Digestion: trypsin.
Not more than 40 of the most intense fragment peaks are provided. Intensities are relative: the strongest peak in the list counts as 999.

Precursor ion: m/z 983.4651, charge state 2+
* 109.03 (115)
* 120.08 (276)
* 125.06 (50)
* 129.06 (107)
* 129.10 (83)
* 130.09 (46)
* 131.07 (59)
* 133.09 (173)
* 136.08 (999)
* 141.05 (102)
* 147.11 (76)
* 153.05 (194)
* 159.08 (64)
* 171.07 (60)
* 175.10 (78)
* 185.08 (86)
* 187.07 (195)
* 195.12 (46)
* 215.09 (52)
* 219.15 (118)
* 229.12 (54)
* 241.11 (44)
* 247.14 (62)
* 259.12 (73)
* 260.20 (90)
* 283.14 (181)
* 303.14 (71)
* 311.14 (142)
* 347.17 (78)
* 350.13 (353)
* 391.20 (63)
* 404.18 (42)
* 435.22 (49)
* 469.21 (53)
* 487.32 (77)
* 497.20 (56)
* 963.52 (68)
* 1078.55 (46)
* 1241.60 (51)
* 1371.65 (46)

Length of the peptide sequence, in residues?
17 residues long.

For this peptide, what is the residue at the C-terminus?
K, that is, lysine.

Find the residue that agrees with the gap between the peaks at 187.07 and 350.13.
The distance between the peaks is 163.06, which fits the residue mass of tyrosine (Y), 163.06.

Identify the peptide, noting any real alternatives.
GEYFVEYDGGNTFNILK (99%)

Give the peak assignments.
120.08: imm F
129.10: y1-H2O
130.09: y1-NH3
136.08: imm Y
147.11: y1
159.08: a2
187.07: b2
219.15: int FV-CO
229.12: int VE
247.14: int FV
260.20: y2
283.14: int YF-CO
311.14: int YF
350.13: b3
469.21: a4
487.32: y4
497.20: b4
963.52: y9
1078.55: y10
1241.60: y11

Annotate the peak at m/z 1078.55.
The peak at m/z 1078.55 is y10: the last 10 residues (DGGNTFNILK), charge 1+.